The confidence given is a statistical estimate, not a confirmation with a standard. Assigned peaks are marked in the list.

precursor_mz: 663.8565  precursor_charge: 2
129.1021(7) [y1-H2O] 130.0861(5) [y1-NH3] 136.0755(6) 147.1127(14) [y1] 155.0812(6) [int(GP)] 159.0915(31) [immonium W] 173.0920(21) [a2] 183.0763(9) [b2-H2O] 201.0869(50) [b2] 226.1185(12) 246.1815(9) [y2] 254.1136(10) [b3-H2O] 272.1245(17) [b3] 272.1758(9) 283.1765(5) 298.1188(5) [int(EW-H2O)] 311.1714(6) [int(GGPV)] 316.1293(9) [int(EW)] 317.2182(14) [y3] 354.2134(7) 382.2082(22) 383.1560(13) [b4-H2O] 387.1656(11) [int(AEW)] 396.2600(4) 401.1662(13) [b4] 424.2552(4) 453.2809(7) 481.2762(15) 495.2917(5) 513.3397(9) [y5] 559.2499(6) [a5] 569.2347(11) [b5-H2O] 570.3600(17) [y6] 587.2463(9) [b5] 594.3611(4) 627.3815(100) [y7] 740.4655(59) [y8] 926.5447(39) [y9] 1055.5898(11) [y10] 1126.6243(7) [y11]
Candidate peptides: {"EAAEWIGGPVAVK": "firm, 99%"}
Mods: none; Formula: C61H95N15O18; Error: +0.4 ppm; Intensity explained: 84%; Cleavages seen: 10 of 12; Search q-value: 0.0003; Observed mass: 1325.698 Da; Stretches of unproven order: E1-A2, P9-V10

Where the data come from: The peptides come from proteins digested with trypsin. MS/MS on Orbitrap Exploris 480, fragmentation by HCD.